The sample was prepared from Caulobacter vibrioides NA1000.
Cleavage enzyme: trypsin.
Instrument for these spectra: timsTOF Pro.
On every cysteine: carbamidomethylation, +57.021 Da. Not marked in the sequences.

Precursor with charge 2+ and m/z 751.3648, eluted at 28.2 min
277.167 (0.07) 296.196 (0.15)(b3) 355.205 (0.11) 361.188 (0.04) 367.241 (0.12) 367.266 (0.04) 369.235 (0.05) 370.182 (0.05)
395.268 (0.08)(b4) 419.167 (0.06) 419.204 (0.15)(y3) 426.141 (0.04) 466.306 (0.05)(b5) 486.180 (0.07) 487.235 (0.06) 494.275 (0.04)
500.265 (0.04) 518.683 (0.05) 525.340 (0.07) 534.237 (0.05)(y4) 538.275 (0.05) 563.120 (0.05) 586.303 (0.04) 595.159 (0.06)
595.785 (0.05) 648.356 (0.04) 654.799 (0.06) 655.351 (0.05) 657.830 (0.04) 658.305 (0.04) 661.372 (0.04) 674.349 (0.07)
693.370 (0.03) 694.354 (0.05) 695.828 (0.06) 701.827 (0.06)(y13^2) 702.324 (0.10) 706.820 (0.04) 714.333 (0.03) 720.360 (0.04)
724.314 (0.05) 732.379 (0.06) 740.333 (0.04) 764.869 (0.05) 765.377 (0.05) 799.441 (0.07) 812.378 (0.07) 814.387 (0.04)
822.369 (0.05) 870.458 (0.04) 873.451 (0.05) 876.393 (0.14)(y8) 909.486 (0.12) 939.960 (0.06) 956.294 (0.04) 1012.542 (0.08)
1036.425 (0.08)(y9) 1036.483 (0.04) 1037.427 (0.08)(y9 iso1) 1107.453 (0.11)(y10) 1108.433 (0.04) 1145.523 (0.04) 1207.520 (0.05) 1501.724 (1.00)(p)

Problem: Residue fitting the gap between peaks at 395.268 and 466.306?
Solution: The step is 71.038; alanine (A) has residue mass 71.037 and matches it.

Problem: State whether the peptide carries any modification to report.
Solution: Yes, modified as follows: oxidation on M13.

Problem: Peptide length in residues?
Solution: It has 14 residues.

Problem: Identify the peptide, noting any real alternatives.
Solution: {"VPVVACGVDADPM(+15.99)R": "99%"}

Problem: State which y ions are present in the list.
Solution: y3, y4, y8, y9, y10 and y13.

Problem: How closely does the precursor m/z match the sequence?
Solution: The expected m/z is 751.3605, making the error +5.7 ppm.

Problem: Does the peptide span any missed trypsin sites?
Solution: None present.

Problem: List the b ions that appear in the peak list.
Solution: b3, b4 and b5.